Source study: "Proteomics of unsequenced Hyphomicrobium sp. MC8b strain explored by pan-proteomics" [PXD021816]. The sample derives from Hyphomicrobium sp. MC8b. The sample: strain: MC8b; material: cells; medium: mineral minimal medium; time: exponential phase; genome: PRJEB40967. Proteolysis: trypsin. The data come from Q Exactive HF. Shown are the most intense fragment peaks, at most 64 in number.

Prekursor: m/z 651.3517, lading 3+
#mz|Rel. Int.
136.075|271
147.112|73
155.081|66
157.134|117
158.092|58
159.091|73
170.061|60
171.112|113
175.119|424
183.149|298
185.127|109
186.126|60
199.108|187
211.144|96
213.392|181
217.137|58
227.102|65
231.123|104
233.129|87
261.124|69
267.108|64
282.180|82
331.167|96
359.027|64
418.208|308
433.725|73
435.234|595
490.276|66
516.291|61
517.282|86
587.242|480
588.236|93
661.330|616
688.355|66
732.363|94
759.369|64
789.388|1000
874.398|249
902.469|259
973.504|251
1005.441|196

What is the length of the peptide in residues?
Number of residues: 18.

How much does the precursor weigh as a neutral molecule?
Evaluating 3 × (m/z − 1.00728) gives 1951.033 Da.

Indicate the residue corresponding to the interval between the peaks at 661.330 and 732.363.
gap=71.033; residue=alanine (A); residue mass=71.037

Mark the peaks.
175.119	y1 +R
435.234	y3 +PY
661.330	y5 +PE
331.167	y5++
732.363	y6 +A
789.388	y7 +G
902.469	y8 +I
973.504	y9 +A
199.108	b2 +TP
433.725	b8++
490.276	b9++ +L
158.092	y1-NH3
418.208	y3-NH3
517.282	b5-H2O
171.112	a2
183.149	internal PL-CO
211.144	internal PL
227.102	internal PE
233.129	internal PY-CO
261.124	internal PY
282.180	internal PLA
136.075	imm Y

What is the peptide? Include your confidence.
- TPAKHFSPLAIGAPEPYR [0.99]
Apparently also in the isolation window: LAIMDQDGANVR [z=2] - b2 185.127, y5 516.291, y7 759.369, y8 874.398, y9 1005.441